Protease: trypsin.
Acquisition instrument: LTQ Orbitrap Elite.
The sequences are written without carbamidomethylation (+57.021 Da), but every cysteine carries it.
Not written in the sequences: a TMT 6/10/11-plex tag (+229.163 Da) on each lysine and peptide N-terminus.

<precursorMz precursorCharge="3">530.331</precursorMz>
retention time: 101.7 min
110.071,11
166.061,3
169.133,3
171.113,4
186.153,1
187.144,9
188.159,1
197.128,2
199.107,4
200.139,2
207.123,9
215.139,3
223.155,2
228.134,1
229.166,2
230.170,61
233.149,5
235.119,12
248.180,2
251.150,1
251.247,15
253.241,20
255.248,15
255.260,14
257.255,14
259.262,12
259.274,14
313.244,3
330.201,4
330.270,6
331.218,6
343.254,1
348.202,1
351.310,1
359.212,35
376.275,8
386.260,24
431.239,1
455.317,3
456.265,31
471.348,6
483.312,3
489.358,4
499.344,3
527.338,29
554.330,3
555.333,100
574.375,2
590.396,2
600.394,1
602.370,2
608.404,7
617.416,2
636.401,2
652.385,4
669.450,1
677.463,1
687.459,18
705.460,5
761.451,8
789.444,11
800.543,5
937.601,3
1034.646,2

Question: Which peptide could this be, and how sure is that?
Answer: EPVPHIKPTL, confident

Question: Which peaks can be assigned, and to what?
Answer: 555.333 [b3] | 230.170 [tag ion] | 359.212 [b1] | 456.265 [b2] | 527.338 [a3] | 687.459 [y4] | 235.119 [int. PH] | 110.071 [H immonium] | 789.444 [b5] | 207.123 [int. PH-CO] | 761.451 [a5] | 608.404 [int. HIK] | 471.348 [int. IK] | 331.218 [a1] | 705.460 [int. PHIK] | 233.149 [y2] | 800.543 [y5] | 171.113 [int. PT-CO] | 652.385 [b4] | 199.107 [int. PT] | 330.201 [y3] | 215.139 [y2-H2O] | 169.133 [int. PV-CO] | 455.317 [int. KP] | 937.601 [y6] | 223.155 [int. HI-CO] | 197.128 [int. PV] | 1034.646 [y7] | 251.150 [int. HI] | 348.202 [int. PHI] | 669.450 [y4-H2O] | 431.239 [int. PVPH]

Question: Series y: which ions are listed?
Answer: y2, y3, y4, y5, y6 and y7.

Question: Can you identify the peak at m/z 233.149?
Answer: The ion y2 gives the peak at m/z 233.149; it corresponds to the last 2 residues (TL), charge 1+.

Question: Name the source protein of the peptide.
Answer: Mitochondrial pyruvate carrier (MGAL_10B051682, A0A8B6DV68), residues 151 to 160.

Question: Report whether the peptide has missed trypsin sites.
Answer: None.